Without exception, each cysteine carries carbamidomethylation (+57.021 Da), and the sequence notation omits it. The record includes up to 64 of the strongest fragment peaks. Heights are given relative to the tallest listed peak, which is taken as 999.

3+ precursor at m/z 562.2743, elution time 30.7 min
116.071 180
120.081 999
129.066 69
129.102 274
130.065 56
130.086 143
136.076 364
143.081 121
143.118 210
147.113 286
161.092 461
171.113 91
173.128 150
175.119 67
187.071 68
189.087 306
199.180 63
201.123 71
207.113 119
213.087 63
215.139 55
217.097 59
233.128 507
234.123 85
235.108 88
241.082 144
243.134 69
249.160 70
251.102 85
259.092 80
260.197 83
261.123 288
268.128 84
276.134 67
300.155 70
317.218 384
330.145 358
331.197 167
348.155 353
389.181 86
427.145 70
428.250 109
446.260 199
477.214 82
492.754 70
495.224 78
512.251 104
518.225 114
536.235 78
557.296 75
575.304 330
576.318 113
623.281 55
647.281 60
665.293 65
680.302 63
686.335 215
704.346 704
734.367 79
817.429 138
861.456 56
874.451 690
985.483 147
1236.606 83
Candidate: TSPYSFQGLEEEGLK
Probability: 0.99
PTMs: none
Calculated monoisotopic mass: 1683.7992 Da
Precursor mass error: +1.1 ppm
Matched intensity: 84%
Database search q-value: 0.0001
Fragment ions: 147.113 -> y1 | 260.197 -> y2 | 317.218 -> y3 | 446.260 -> y4 | 575.304 -> y5 | 704.346 -> y6 | 817.429 -> y7 | 874.451 -> y8 | 1236.606 -> y11 | 189.087 -> b2 | 536.235 -> b5 | 129.102 -> y1-H2O | 130.086 -> y1-NH3 | 428.250 -> y4-H2O | 557.296 -> y5-H2O | 686.335 -> y6-H2O | 985.483 -> y9-NH3 | 492.754 -> y9-H2O^2 | 268.128 -> b3-H2O | 518.225 -> b5-H2O | 665.293 -> b6-H2O | 161.092 -> a2 | 143.118 -> internal GL-CO | 171.113 -> internal GL | 187.071 -> internal EG | 207.113 -> internal SF-CO | 215.139 -> internal LE-CO | 217.097 -> internal SF-H2O | 233.128 -> internal PY-CO | 235.108 -> internal SF | 241.082 -> internal EE-H2O | 243.134 -> internal LE | 251.102 -> internal YS | 259.092 -> internal EE | 261.123 -> internal PY | 276.134 -> internal FQ | 300.155 -> internal GLE | 330.145 -> internal SPY-H2O | 348.155 -> internal SPY | 495.224 -> internal PYSF | 623.281 -> internal PYSFQ | 680.302 -> internal PYSFQG | 120.081 -> immonium F | 136.076 -> immonium Y

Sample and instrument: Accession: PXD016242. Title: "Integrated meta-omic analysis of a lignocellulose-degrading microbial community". Experimental condition: organism: SEM1b microbial consortium (Ruminiclostridium thermocellum, Coprothermobacter proteolyticus, Methanothermobacter thermautotrophicus and others); material: cells from culture; medium: spruce cellulose medium; time: 13 h. The protease used was trypsin. Data were collected with HCD fragmentation on Q Exactive.